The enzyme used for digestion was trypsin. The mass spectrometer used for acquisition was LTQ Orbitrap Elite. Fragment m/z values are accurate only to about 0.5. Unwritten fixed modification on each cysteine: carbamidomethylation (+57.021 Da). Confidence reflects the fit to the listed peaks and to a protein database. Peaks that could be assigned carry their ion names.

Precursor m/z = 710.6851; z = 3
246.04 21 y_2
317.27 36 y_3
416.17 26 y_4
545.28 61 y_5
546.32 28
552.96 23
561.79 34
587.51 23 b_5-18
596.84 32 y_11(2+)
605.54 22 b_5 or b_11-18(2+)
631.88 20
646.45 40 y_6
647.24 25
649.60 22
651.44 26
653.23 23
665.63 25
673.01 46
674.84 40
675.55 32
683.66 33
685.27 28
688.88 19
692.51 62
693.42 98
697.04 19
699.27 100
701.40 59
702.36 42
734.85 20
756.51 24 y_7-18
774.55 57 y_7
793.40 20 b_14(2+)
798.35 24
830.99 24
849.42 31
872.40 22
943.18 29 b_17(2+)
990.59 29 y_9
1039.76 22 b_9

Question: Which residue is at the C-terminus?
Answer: Arginine, i.e. R.

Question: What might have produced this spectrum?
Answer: FSLKEFGETTSEQTEVAAR
P(correct): 99%